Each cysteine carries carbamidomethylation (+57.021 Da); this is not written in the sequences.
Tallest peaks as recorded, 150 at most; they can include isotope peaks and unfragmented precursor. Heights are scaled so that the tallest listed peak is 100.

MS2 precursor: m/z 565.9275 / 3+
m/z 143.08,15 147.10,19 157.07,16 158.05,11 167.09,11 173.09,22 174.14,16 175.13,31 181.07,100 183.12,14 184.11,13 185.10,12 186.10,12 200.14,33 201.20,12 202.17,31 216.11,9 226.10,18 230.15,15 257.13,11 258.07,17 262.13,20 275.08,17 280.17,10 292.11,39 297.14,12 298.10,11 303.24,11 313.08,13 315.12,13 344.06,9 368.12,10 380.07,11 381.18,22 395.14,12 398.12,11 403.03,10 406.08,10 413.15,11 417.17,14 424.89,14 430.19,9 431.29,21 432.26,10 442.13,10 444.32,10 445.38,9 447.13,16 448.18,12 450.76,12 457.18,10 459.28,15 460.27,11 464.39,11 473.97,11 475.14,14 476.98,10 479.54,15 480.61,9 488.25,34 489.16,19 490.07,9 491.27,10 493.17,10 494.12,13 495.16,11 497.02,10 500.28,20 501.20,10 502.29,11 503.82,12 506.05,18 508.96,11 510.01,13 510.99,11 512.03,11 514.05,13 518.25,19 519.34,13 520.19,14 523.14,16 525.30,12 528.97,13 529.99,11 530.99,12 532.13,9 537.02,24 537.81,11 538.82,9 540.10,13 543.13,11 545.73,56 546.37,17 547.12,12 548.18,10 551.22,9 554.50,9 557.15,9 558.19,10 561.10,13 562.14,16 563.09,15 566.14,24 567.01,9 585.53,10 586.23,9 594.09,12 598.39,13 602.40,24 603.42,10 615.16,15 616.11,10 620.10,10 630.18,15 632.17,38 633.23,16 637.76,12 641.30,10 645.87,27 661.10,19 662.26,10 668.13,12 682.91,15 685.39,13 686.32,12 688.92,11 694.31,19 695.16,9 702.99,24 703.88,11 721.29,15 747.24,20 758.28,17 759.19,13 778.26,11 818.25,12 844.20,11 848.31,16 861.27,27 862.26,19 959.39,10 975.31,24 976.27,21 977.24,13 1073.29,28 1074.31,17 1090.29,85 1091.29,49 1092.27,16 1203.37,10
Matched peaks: y9 (1090.29); y9^2 (545.73); y9 iso1 (1091.29); b2 (292.11); y5 (632.17); y8^2 (488.25); y1 (175.13); y11^2 (645.87); y7 (861.27); y8 (975.31); y10^2 (602.40); y7^2 (431.29); y6 (747.24); y4 (518.25); y7 iso1 (862.26); y5 iso1 (633.23); b6 (721.29); y3 (417.17); b8^2 or b4-18 (475.14); y2 (303.24); y10 (1203.37); b4 (493.17); b3 (406.08)
Proposed sequence: YQNSIN(deam)NNDNTNKR (75%) / YQNSINN(deam)NDNTNKR (20%)

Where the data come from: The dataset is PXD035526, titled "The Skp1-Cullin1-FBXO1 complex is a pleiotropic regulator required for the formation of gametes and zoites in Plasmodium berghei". The sample was taken from Plasmodium berghei anka. Conditions of this sample: strain: ANKA; extract: anti-HA co-immunoprecipitation. Low-resolution MS/MS; allow 0.5 m/z on fragment masses.